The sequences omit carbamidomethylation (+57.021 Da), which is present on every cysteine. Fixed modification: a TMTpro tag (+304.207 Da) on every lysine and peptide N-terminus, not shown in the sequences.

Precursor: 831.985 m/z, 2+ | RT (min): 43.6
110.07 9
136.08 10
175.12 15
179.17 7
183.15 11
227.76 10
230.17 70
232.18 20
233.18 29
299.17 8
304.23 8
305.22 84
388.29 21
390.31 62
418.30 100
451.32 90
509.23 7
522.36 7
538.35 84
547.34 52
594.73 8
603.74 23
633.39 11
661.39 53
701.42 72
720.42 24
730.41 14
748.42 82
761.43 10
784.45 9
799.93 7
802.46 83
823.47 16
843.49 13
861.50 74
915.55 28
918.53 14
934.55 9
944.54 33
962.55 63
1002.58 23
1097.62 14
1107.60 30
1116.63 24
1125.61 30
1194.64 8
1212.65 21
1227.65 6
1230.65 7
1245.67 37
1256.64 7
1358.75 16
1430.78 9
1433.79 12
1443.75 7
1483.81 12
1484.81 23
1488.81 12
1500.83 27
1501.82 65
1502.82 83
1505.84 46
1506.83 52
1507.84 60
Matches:
1) IENSLTYSK	firm
PTMs: only the fixed ones; Formula: C62[13C]14H125N13[15N]4O23; Calculated monoisotopic mass: 1661.9485 Da; Backbone bonds with an ion: 8 of 8; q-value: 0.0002; Precursor neutral mass: 1661.955 Da
Annotated peaks:
418.30 → b1
451.32 → y1
538.35 → y2
305.22 → intact tag
802.46 → y4
748.42 → b4
861.50 → b5
701.42 → y3
962.55 → b6
390.31 → a1
661.39 → b3
547.34 → b2
1245.67 → y8
944.54 → b6-H2O
1107.60 → b7-H2O
1125.61 → b7
915.55 → y5
1116.63 → y7
720.42 → a4
1002.58 → y6
1212.65 → b8
823.47 → precursor-NH3 2+
730.41 → b4-H2O
1097.62 → a7
843.49 → b5-H2O
633.39 → a3
136.08 → immonium Y
934.55 → a6
784.45 → y4-H2O
1194.64 → b8-H2O
1227.65 → y8-H2O

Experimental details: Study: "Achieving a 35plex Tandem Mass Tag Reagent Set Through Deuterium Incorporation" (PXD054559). The sample analysed here came from Homo sapiens. Sample details: material: cells. Protein digestion was performed with trypsin. Method used for fragmentation: HCD.